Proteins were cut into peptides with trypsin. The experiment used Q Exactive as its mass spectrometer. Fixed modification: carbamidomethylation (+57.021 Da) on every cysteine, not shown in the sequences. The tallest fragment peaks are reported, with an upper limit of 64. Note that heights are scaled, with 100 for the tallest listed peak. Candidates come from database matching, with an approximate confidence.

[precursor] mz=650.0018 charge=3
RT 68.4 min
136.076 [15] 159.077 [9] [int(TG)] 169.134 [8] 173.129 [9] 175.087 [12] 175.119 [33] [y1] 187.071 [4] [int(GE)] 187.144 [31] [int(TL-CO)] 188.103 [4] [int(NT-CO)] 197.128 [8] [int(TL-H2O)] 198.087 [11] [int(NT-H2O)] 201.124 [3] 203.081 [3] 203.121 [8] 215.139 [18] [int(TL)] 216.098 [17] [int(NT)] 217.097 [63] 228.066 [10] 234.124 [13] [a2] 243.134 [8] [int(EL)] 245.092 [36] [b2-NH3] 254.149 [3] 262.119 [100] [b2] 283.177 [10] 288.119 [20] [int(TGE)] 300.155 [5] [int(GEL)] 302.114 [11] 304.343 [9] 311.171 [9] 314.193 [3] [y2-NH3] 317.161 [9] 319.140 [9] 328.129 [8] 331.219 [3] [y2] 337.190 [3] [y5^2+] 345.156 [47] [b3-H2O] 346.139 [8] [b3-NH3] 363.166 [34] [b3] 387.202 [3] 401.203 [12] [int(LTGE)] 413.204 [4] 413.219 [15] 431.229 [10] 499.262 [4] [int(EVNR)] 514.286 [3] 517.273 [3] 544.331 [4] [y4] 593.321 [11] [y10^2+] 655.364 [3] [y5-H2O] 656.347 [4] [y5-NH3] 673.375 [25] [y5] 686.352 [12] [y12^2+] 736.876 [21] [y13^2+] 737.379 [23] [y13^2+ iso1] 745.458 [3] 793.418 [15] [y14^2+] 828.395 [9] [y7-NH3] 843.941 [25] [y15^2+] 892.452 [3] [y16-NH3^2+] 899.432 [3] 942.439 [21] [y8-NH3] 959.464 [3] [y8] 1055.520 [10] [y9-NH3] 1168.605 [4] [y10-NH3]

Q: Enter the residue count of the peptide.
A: Residue count: 17.

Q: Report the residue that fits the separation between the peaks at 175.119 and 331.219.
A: Subtraction gives 156.100, which matches the residue mass of arginine (R) (156.101).

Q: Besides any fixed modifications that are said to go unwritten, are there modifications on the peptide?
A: No, none.

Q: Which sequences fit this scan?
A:
1. FNTLTGELLNGDEVNRR, 0.99

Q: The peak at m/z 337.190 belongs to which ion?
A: The ion y5^2+ gives the peak at m/z 337.190; it corresponds to the last 5 residues (EVNRR), charge 2+.

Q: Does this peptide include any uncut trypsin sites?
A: 1, namely after R16.

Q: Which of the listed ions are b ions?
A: b2 and b3.

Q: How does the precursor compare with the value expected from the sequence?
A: Calculated m/z 650.0009 implies an error of +1.3 ppm.